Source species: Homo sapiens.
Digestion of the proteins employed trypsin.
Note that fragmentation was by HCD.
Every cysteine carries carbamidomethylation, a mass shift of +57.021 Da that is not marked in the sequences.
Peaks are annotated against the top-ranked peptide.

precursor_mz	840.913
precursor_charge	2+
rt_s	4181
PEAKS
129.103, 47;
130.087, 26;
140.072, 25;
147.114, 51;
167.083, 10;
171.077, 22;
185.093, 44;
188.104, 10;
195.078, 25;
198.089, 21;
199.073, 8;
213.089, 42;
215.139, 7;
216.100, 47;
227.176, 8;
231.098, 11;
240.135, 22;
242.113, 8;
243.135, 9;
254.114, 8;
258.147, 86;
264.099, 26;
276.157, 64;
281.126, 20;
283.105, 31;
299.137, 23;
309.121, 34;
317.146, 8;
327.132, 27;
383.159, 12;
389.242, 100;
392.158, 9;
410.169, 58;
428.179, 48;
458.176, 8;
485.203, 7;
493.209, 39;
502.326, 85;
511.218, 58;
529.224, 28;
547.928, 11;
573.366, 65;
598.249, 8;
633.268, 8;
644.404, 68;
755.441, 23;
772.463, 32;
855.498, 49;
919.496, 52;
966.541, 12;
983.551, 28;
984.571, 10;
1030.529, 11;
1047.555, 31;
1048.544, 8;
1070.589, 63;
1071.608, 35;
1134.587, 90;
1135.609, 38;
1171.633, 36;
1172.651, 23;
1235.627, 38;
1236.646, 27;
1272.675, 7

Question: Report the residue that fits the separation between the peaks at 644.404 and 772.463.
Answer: The two peaks differ by 128.059; this matches glutamine (Q), residue mass 128.059.

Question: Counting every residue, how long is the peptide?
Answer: Length: 15 residues.

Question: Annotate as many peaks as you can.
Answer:
129.103 y1-H2O
130.087 y1-NH3
147.114 y1
188.104 TN-CO internal
198.089 TN-H2O internal
213.089 b2-H2O
215.139 LE-CO internal
216.100 TN internal
227.176 LL internal
231.098 b2
243.135 LE internal
258.147 y2-H2O
276.157 y2
317.146 a3
327.132 b3-H2O
389.242 y3
428.179 b4-H2O
502.326 y4
529.224 b5-H2O
573.366 y5
644.404 y6
755.441 y7-NH3
772.463 y7
855.498 y8-CH4SO
919.496 y8
983.551 y9-CH4SO
1030.529 y9-NH3
1047.555 y9
1070.589 y10-CH4SO
1134.587 y10
1171.633 y11-CH4SO
1235.627 y11

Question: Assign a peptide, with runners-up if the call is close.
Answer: ETNTTSQM(+15.99)QAALLEK
Probability correct: 99%

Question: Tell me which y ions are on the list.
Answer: y1, y2, y3, y4, y5, y6, y7, y8, y9, y10 and y11.

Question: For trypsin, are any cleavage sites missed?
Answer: Zero missed sites.

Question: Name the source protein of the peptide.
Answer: EMILIN-1 (EMILIN1, Q9Y6C2), residues 764 to 778.